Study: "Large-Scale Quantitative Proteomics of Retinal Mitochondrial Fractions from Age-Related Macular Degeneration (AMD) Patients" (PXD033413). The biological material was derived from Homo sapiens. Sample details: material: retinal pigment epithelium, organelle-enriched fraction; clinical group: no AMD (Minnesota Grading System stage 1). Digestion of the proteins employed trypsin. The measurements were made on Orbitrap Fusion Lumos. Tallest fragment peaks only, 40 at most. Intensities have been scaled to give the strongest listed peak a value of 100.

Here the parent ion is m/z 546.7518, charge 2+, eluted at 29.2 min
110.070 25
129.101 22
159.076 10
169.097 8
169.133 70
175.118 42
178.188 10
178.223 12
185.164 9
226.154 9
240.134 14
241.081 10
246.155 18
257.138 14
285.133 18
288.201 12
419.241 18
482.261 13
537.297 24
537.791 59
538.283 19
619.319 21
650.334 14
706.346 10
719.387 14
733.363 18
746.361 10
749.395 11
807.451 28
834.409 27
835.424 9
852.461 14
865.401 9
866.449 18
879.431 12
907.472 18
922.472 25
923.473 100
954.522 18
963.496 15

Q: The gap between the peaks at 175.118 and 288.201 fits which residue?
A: The observed gap, 113.083, agrees with the residue mass of leucine or isoleucine (L/I), 113.084.

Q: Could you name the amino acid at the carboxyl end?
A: R (arginine).

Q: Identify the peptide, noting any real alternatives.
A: EETNAEMLR
Match probability: 99%
Not ruled out: none close

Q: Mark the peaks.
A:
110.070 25 ?
129.101 22 ?
159.076 10 ?
169.097 8 ?
169.133 70 ?
175.118 42 y1
178.188 10 ?
178.223 12 ?
185.164 9 ?
226.154 9 ?
240.134 14 ?
241.081 10 b2-H2O
246.155 18 ?
257.138 14 ?
285.133 18 ?
288.201 12 y2
419.241 18 y3
482.261 13 ?
537.297 24 ?
537.791 59 ?
538.283 19 ?
619.319 21 y5
650.334 14 ?
706.346 10 ?
719.387 14 ?
733.363 18 y6
746.361 10 ?
749.395 11 ?
807.451 28 ?
834.409 27 y7
835.424 9 ?
852.461 14 ?
865.401 9 ?
866.449 18 ?
879.431 12 ?
907.472 18 ?
922.472 25 ?
923.473 100 ?
954.522 18 ?
963.496 15 ?